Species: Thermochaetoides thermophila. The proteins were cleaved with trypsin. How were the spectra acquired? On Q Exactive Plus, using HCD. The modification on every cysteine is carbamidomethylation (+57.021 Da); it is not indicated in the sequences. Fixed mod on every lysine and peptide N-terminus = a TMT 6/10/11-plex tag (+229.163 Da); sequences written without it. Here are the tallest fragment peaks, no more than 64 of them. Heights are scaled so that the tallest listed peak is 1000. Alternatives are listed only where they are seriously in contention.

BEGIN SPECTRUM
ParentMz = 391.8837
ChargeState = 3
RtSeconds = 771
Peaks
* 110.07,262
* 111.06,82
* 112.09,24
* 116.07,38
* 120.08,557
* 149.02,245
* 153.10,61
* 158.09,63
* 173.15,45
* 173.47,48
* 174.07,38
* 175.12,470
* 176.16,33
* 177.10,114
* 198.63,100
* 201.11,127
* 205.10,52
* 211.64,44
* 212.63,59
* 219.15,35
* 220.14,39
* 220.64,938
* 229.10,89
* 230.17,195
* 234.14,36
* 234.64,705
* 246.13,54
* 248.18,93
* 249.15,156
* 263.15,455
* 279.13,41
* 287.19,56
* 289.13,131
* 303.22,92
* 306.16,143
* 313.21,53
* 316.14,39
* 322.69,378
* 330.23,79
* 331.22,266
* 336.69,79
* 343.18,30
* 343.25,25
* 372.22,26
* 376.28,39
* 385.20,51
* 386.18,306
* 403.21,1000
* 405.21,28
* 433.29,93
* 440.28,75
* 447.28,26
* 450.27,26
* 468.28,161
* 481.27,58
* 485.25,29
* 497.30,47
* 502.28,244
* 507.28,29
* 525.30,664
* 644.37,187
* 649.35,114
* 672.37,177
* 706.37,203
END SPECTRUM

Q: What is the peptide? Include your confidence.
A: THGFVPMR - 99%

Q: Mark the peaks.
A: 110.07 is Imm-H, 112.09 is Imm-R-NH3, 120.08 is Imm-F, 158.09 is y1-NH3, 175.12 is y1, 177.10 is int(GF-CO), 201.11 is int(PM-CO), 205.10 is int(GF), 229.10 is int(PM), 230.17 is tag ion, 234.64 is b2(2+), 263.15 is b3(2+), 289.13 is y2-NH3, 303.22 is a1, 306.16 is y2, 331.22 is b1, 336.69 is b4(2+), 385.20 is y3-H2O, 386.18 is y3-NH3, 403.21 is y3, 440.28 is a2, 450.27 is b2-H2O, 468.28 is b2, 485.25 is y4-NH3, 497.30 is a3, 502.28 is y4, 507.28 is b3-H2O, 525.30 is b3, 644.37 is a4, 649.35 is y5, 672.37 is b4, 706.37 is y6

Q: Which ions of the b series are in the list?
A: b1, b2, b3 and b4.

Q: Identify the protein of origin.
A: ER membrane protein complex subunit 7 beta-sandwich domain-containing protein (CTHT_0008590, G0S035, Chaetomium thermophilum), residues 93 to 100.

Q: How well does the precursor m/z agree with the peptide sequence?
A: theoretical_mz=391.8849; error=-2.9 ppm.

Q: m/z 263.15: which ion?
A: Peak at m/z 263.15, assigned b3(2+): the first 3 residues (THG), charge 2+.